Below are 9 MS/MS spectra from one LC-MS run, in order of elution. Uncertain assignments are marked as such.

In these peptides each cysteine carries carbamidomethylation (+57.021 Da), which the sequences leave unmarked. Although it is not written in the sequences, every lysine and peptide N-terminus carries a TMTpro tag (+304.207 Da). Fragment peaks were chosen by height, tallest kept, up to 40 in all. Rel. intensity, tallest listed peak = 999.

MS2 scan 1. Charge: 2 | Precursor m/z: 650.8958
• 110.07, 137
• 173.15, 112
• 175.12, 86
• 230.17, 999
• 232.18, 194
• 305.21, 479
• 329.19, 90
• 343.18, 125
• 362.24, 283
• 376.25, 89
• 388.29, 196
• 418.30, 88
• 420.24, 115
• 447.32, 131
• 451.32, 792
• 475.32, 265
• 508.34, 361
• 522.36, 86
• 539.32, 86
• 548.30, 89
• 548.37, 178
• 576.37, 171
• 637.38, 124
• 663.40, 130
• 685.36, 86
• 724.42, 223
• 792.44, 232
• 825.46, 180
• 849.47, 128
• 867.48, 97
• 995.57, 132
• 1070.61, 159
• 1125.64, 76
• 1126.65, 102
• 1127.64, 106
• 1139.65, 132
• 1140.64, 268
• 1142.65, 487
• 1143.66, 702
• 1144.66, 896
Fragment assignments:
whole tag 305.21
b1 362.24
a2 447.32
y1 451.32
b2 475.32
y2 508.34
a3 548.37
b3 576.37
y3 637.38
b4 663.40
y4 724.42
b5 792.44
y5 825.46
b6 849.47
Leading candidate: GLTSEGK selected as M+1 [high, 99%]
Matched intensity: 39%
Bond coverage: 6 of 6
Precursor neutral mass: 1299.777 Da (M+1 peak)

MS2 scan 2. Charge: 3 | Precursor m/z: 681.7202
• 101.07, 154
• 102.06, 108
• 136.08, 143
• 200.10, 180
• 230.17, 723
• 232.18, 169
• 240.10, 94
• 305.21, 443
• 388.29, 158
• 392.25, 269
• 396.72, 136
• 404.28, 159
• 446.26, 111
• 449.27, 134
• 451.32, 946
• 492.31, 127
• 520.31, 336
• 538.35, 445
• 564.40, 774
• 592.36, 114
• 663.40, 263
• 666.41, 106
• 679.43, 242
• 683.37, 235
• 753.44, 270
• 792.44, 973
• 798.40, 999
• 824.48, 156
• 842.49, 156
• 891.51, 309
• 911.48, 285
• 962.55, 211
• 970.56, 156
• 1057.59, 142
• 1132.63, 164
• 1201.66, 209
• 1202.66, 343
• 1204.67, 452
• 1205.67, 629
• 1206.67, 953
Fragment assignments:
Imm-Q 101.07
Imm-E 102.06
whole tag 305.21
b1 404.28
y1 451.32
y2 538.35
b3 592.36
b4 663.40
y3 666.41
y4 753.44
b5 792.44
y5 824.48
b6 891.51
b7 962.55
Leading candidate: VTSAEVAQQASQSK selected as M+1 [high, 99%]
Matched intensity: 36%
Bond coverage: 11 of 13
Precursor neutral mass: 2042.139 Da (M+1 peak)

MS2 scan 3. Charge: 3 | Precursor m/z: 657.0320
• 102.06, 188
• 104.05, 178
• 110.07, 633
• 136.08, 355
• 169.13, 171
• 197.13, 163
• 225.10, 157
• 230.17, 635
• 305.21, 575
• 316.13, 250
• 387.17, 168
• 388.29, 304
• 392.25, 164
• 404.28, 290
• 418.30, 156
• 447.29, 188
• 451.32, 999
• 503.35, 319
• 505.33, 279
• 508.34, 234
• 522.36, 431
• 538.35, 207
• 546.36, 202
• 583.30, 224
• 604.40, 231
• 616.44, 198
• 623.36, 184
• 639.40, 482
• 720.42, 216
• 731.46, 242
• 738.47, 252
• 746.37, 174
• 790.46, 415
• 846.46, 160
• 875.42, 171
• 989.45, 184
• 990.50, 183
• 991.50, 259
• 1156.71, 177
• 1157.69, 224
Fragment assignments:
whole tag 305.21
b1 404.28
y1 451.32
b2 503.35
y2 508.34
b3 616.44
y4 720.42
b4 731.46
Leading candidate: VVIDCATANPDGK selected as M+1 [high, 99%]
Matched intensity: 27%
Bond coverage: 7 of 12
Precursor neutral mass: 1968.074 Da (M+1 peak)

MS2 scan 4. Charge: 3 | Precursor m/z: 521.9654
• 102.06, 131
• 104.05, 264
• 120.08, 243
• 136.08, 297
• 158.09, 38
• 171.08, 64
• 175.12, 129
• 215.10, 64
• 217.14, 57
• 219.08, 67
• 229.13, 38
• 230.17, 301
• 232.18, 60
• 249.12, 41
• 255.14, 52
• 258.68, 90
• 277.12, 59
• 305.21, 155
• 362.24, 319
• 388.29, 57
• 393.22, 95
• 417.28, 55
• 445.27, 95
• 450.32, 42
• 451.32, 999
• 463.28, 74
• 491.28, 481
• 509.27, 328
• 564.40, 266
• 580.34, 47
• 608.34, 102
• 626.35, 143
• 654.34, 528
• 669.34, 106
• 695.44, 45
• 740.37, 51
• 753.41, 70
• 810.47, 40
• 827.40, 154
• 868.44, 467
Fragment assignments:
Imm-E 102.06
Imm-M 104.05
Imm-Y 136.08
internal VD 215.10
whole tag 305.21
b1 362.24
y1 451.32
a2 463.28
b2 491.28
y2 564.40
a3 626.35
b3 654.34
y3 695.44
b4 753.41
y4 810.47
b5 868.44
Leading candidate: GEYVDMIK selected as M+1 [high, 99%]
Matched intensity: 65%
Bond coverage: 7 of 7
Precursor neutral mass: 1562.874 Da (M+1 peak)

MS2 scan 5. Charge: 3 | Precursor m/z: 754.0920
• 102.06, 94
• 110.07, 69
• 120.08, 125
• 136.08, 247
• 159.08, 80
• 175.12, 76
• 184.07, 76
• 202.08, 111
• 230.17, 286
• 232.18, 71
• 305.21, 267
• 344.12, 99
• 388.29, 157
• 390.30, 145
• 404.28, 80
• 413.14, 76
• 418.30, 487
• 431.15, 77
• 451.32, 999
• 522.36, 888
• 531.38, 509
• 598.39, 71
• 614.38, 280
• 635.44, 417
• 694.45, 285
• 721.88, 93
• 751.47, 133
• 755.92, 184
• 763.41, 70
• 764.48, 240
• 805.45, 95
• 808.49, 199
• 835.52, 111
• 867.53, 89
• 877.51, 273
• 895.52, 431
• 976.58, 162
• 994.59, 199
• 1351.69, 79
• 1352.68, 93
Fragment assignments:
Imm-E 102.06
Imm-Y 136.08
internal SA 159.08
internal NS-H2O 184.07
internal NS 202.08
whole tag 305.21
internal N[Deamidated]GGN 344.12
a1 390.30
b1 418.30
y1 451.32
y2 522.36
b2 531.38
y3 635.44
b3 694.45
b4 751.47
y4 764.48
b5 808.49
y5 835.52
a6 867.53
b6-H2O 877.51
b6 895.52
b7-H2O 976.58
b7 994.59
Leading candidate: IIYGGSVN[Deamidated]GGNSAELAK selected as M+1 [low, 40%]; IIYGGSVNGGNSAELAK selected as M+2 [very low, 35%]; IIYGGSVNGGN[Deamidated]SAELAK selected as M+1 [very low, 15%]
Either deamidation, or the instrument picked a heavier isotope.
Precursor neutral mass: 2259.254 Da (M+1 peak)

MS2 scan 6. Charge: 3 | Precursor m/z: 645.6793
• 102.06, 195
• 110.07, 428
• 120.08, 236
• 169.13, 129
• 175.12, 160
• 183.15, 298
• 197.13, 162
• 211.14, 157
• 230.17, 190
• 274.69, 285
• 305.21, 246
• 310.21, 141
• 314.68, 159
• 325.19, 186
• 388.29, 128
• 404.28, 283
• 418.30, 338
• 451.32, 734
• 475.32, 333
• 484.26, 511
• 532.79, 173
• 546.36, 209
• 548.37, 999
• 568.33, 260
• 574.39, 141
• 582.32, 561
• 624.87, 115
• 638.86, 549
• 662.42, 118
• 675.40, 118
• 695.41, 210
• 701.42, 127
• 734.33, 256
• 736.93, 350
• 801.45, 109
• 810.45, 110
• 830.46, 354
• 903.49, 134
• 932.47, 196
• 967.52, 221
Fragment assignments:
Imm-E 102.06
y1 175.12
whole tag 305.21
b1 418.30
b2 546.36
b3 675.40
y6 734.33
b5 903.49
y8 932.47
precursor++ 967.52
Leading candidate: IQENNVVVPEMAMR selected as M+1 [fairly high, 85%]
Matched intensity: 20%
Bond coverage: 7 of 13
Precursor neutral mass: 1934.016 Da (M+1 peak)

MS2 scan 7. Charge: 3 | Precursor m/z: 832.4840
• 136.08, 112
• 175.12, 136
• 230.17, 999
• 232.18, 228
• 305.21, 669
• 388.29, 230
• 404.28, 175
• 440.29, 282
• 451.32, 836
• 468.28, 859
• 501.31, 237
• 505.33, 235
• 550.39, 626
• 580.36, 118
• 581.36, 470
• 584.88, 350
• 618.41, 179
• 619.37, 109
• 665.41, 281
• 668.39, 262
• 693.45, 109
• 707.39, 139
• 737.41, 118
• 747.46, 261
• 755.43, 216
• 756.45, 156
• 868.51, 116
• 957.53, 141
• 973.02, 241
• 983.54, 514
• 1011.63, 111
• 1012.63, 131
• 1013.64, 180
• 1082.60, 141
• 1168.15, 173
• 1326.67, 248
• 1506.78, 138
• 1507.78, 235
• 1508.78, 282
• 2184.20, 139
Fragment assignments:
Imm-Y 136.08
whole tag 305.21
a1 440.29
y1 451.32
b1 468.28
y2 550.39
b2 581.36
y5++ 584.88
internal DAK 619.37
y3 665.41
b3 668.39
b4-H2O 737.41
b4 755.43
y8++ 756.45
b5 868.51
b12++ 973.02
b6 983.54
b7 1082.60
b9 1326.67
Leading candidate: YLSSLDVEDAKDVK selected as M+1 [high, 99%]
Matched intensity: 59%
Bond coverage: 11 of 13
Precursor neutral mass: 2494.430 Da (M+1 peak)

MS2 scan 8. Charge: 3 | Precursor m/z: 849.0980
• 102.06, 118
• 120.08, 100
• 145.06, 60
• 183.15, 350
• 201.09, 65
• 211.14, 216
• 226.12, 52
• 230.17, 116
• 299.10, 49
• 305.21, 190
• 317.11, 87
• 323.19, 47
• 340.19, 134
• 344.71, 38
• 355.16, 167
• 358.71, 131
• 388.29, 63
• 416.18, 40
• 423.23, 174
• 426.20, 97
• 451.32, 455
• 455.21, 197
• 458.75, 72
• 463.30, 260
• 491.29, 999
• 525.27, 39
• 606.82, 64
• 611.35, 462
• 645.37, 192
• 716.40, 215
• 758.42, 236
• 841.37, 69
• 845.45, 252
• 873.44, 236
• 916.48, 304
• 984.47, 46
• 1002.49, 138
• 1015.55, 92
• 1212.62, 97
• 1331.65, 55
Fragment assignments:
Imm-E 102.06
Imm-F 120.08
internal GS 145.06
internal PL-CO 183.15
internal AE 201.09
internal PL 211.14
internal PGA 226.12
whole tag 305.21
internal GSGD 317.11
internal PLE 340.19
internal PGAE 355.16
internal PGAEA 426.20
y1 451.32
internal DPLE 455.21
a1 463.30
b1 491.29
internal PGAEAV 525.27
y7++ 606.82
y2 611.35
b3 645.37
b4 716.40
y3 758.42
b5 845.45
y4 873.44
b6 916.48
y5-H2O 984.47
y5 1002.49
b7 1015.55
y7 1212.62
b11 1331.65
Leading candidate: WPGAEAVGSGDPLEDFCK selected as M+2 [high, 99%]
Matched intensity: 88%
Bond coverage: 12 of 17
Precursor neutral mass: 2544.272 Da (M+2 peak)

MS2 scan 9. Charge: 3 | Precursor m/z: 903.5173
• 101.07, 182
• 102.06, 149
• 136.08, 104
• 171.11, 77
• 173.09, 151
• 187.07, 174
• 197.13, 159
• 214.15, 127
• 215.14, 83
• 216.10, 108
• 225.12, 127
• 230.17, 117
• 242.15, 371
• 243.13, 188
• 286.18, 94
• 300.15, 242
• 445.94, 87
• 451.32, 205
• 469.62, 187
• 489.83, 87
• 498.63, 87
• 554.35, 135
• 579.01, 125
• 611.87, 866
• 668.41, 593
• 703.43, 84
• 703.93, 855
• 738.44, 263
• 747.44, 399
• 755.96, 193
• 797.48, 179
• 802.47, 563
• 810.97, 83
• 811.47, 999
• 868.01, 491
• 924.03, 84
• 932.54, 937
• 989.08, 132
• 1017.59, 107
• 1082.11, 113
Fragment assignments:
Imm-Q 101.07
y1-H2O 102.06
internal LG 171.11
y2-H2O 173.09
internal GE 187.07
internal QL-CO 214.15
internal LE-CO 215.14
internal SQ 216.10
internal LE-H2O 225.12
internal QL 242.15
internal LE 243.13
y3-H2O 286.18
internal DIA 300.15
b3++ 489.83
b4++ 554.35
b5++ 611.87
b6++ 668.41
b7++ 703.93
b8-H2O++ 738.44
b8++ 747.44
b9-H2O++ 802.47
b9++ 811.47
b10++ 868.01
b11-NH3++ 924.03
b11++ 932.54
b12++ 989.08
b13++ 1017.59
b14++ 1082.11
Leading candidate: KQLEDIASQLELGEIQLAT selected as M+1 [fairly high, 95%]
Matched intensity: 84%
Bond coverage: 12 of 18
Precursor neutral mass: 2707.530 Da (M+1 peak)

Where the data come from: In terms of species, the sample is from Arabidopsis thaliana. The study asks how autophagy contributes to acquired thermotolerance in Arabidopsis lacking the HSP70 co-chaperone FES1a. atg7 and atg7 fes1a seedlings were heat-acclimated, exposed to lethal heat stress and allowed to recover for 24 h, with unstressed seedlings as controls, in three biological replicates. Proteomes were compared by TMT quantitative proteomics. Sample details: material: seedlings; medium: MS solid medium. The proteins underwent trypsin digestion. Acquisition details: instrument Q Exactive HF, fragmentation HCD.